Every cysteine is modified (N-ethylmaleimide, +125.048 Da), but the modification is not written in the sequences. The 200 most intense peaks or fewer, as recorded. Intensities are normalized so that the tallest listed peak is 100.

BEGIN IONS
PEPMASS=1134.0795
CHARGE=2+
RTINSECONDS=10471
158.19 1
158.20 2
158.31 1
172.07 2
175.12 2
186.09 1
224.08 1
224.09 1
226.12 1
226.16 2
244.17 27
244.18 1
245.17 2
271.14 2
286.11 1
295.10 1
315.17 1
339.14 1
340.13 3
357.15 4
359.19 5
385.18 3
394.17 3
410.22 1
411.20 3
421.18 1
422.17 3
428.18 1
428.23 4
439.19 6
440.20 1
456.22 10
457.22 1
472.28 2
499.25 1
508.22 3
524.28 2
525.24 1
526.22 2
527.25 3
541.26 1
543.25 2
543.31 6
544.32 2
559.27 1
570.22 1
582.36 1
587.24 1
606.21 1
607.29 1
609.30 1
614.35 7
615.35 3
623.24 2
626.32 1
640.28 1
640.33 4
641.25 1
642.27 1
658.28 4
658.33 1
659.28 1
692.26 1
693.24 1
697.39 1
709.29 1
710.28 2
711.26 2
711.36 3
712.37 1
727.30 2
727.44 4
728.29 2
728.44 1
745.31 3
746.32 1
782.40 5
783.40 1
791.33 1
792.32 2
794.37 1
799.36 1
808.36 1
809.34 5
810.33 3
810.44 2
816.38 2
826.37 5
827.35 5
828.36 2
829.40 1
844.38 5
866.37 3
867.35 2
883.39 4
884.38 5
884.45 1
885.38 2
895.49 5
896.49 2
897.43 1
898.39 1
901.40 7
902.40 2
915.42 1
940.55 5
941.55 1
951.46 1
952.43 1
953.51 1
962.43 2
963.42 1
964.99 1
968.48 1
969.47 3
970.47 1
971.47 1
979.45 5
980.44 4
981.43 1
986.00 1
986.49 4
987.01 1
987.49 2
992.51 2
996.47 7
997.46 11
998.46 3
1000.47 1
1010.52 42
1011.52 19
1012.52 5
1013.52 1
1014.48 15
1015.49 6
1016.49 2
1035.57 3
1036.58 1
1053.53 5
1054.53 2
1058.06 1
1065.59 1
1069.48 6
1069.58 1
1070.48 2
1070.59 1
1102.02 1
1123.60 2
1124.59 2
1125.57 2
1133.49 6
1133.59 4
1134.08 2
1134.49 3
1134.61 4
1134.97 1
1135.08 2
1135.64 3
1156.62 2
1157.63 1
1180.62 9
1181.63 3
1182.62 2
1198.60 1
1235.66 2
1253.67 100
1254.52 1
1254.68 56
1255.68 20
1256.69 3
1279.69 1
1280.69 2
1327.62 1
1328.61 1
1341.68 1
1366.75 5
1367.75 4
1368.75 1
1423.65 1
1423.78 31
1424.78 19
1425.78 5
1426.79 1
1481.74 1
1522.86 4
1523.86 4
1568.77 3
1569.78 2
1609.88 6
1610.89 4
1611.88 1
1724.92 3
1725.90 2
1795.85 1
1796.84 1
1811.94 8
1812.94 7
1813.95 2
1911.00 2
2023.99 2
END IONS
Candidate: ANGNVSDSVGIPSEGGVIAAIDPK
Est. probability: 99%
Modified residues: none | Precursor mass error: +0.2 ppm | Backbone bonds with an ion: 18 of 23 | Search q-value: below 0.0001 | Protein: DNA damage-binding protein 1 (pic, Q9XYZ5) | Location: 104-127 | Precursor neutral mass: 2266.144 Da | Order not shown by the fragments: A1-N2, G3-N4, G15-V17, P23-K24
Assignments: y2 244.17; y3 359.19; y4 472.28; y5 543.31; y6 614.35; y7 727.44; y10 940.55; y11 1069.58; y12 1156.62; y13 1253.67; y14 1366.75; y15 1423.78; y16 1522.86; y17 1609.88; y18 1724.92; y19 1811.94; y20 1911.00; b2 186.09; b4 357.15; b5 456.22; b6 543.25; b7 658.28; b8 745.31; b9 844.38; b10 901.40; b11 1014.48; b14 1327.62; b22 2023.99; y2-H2O 226.16; y13-H2O 1235.66; b4-H2O 339.14; b4-NH3 340.13; b5-NH3 439.19; b6-H2O 525.24; b6-NH3 526.22; b7-NH3 641.25; b8-H2O 727.30; b8-NH3 728.29; b9-H2O 826.37; b9-NH3 827.35; b10-H2O 883.39; b10-NH3 884.38; b11-H2O 996.47; b11-NH3 997.46; b16-H2O 1423.65; a5 428.23; a9 816.38; a11 986.49; prec-NH3²⁺ 1125.57; prec²⁺ 1134.08; int. NG 172.07; int. GNV 271.14; int. NGN 286.11; int. NGNV 385.18; int. PSEGG 428.18; int. PSEGGV 527.25; y2 iso1 245.17; b5-NH3 iso1 440.20; b5 iso1 457.22; y5 iso1 544.32; y6 iso1 615.35; b7 iso1 659.28; y7 iso1 728.44; b8 iso1 746.32; b9-NH3 iso1 828.36; b10-NH3 iso1 885.38; b10 iso1 902.40; y10 iso1 941.55; a11 iso1 987.49; b11-NH3 iso1 998.46; b11 iso1 1015.49; b11 iso2 1016.49; y12 iso1 1157.63; y13 iso1 1254.68; y13 iso2 1255.68; y13 iso3 1256.69; y14 iso1 1367.75; y14 iso2 1368.75; y15 iso1 1424.78; y15 iso2 1425.78; y15 iso3 1426.79; y16 iso1 1523.86; y17 iso1 1610.89; y19 iso1 1812.94; y19 iso2 1813.95

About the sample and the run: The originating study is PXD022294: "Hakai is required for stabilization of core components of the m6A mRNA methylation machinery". The sample is from Drosophila melanogaster. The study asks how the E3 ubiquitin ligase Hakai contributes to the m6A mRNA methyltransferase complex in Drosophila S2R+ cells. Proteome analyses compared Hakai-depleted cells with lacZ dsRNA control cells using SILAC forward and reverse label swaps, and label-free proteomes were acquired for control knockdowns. Sample details: strain: S2R+; material: cells; genotype: control knockdown (lacZ dsRNA). The enzyme used for digestion was trypsin. Acquired on Q Exactive Plus with HCD.